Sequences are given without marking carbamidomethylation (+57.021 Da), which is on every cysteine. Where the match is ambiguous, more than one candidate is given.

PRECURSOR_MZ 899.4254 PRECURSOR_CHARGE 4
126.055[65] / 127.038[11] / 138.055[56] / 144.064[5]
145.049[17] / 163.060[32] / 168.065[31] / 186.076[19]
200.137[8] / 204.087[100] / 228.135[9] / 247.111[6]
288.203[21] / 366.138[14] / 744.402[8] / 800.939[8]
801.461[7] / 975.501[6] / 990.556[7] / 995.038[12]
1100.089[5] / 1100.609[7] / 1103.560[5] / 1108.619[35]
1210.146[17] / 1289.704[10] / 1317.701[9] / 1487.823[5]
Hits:
#1 N[Glycan:HexNAc2Hex6]LSTSIIAVTIQGGAHHLDLR - probable, 90%
Formula: C148H248N32O70
Monoisotopic mass: 3593.6830 Da
Precursor mass error: -2.9 ppm
Share of listed intensity explained: 69%
Stretches of unproven order: N1-L2, S3-I6, A8-V9, T10-I11, G13-D19, L20-R21
Ions assigned:
126.055[65] <unassigned> / 127.038[11] <unassigned> / 138.055[56] <HexNAc fragment> / 144.064[5] <HexNAc fragment>
145.049[17] <unassigned> / 163.060[32] <unassigned> / 168.065[31] <HexNAc-2H2O> / 186.076[19] <HexNAc-H2O>
200.137[8] <a2> / 204.087[100] <HexNAc> / 228.135[9] <b2> / 247.111[6] <unassigned>
288.203[21] <y2> / 366.138[14] <HexHexNAc> / 744.402[8] <y14++> / 800.939[8] <y15++>
801.461[7] <unassigned> / 975.501[6] <y9> / 990.556[7] <unassigned> / 995.038[12] <y19++>
1100.089[5] <unassigned> / 1100.609[7] <unassigned> / 1103.560[5] <y10> / 1108.619[35] <Y0++>
1210.146[17] <Y1++> / 1289.704[10] <unassigned> / 1317.701[9] <y12> / 1487.823[5] <y14>

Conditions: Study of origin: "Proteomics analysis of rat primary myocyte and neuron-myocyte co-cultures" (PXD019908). Sample origin: Rattus norvegicus. Digestion of the proteins employed trypsin. Instrument | Q Exactive.